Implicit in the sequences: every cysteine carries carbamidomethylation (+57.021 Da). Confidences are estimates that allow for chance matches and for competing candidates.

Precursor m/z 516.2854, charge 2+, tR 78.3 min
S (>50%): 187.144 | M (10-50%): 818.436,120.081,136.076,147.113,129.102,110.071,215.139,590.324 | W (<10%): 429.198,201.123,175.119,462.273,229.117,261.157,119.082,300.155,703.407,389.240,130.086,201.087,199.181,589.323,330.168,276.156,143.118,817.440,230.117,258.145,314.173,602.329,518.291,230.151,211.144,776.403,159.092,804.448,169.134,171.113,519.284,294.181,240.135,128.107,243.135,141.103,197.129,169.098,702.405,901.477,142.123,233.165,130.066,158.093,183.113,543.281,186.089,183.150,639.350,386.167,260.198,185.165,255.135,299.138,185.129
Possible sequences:
- TLDIAELEK, firm, 99%
Elemental formula: C45H78N10O17
Precursor error: +1.6 ppm
Matched intensity: 44%
Backbone bonds with an ion: 6 of 8
Stretches of unproven order: T1-L2, A5-E6
Peak identities: {"y1-H2O": 129.102, "y1-NH3": 130.086, "y1": 147.113, "a2": 187.144, "b2-H2O": 197.129, "b2": 215.139, "y2-H2O": 258.145, "y2": 276.156, "internal DIA": 300.155, "internal IAE": 314.173, "b3": 330.168, "y3": 389.240, "internal DIAE": 429.198, "y5": 589.323, "y6": 702.405, "y7": 817.440}

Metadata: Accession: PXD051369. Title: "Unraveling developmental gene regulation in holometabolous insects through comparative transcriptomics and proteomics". The biological source of the sample is Bombyx mori. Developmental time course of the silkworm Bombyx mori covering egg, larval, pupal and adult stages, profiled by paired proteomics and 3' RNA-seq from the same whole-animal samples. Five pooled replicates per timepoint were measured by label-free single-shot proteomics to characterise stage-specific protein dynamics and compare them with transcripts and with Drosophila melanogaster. Experimental condition: material: whole animal; time: egg, freshly laid (white); stage: egg. Proteins were proteolysed with trypsin. Acquired on Orbitrap Exploris 480 with HCD.